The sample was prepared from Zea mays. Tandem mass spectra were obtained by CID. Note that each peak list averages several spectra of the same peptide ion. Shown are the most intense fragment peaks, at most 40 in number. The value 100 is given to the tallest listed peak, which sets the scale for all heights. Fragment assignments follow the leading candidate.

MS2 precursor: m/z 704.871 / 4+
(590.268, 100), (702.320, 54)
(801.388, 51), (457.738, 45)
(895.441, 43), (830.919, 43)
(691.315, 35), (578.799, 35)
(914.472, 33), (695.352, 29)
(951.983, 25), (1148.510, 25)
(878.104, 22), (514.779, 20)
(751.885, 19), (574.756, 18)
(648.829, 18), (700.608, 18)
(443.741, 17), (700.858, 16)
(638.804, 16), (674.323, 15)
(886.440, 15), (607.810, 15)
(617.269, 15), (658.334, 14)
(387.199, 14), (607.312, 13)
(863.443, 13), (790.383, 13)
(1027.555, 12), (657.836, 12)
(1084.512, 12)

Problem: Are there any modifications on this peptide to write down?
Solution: Yes, modified as follows: oxidation on M18.

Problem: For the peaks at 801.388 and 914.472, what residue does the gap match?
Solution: A gap of 113.084 fits leucine or isoleucine (L/I), residue mass 113.084.

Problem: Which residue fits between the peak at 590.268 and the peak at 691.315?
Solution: Difference 101.047, in line with threonine (T) (residue mass 101.048).

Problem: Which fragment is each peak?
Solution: 590.268 (y6); 702.320 (b6); 801.388 (b7); 457.738 (b8²⁺); 895.441 (y17²⁺); 830.919 (y16²⁺); 691.315 (y7); 578.799 (b10²⁺); 914.472 (b8); 695.352 (y13²⁺); 951.983 (y18²⁺); 1148.510 (y11); 878.104 (y24³⁺); 751.885 (y14²⁺); 574.756 (y11²⁺); 648.829 (b12-H2O²⁺); 700.608 (parent-NH3⁴⁺); 700.858 (parent-NH3⁴⁺ 13C); 638.804 (y12²⁺); 674.323 (a6); 886.440 (y17-H2O²⁺); 607.810 (b11²⁺ 13C); 658.334 (b12²⁺ 13C); 607.312 (b11²⁺); 863.443 (y17-CH4SO²⁺); 790.383 (y8); 1027.555 (b9); 657.836 (b12²⁺); 1084.512 (y11-CH4SO)

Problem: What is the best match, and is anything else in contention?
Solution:
1) ALNEHHVLLEGTLLKPNM(ox)VTPGSDSK	99%

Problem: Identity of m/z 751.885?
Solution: The identity of the m/z 751.885 peak is y14²⁺: the last 14 residues (LLKPNMVTPGSDSK), charge 2+.

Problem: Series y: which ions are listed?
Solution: y6, y7, y8, y11, y12, y13, y14, y16, y17, y18 and y24.

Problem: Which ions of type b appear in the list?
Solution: b6, b7, b8, b9, b10, b11 and b12.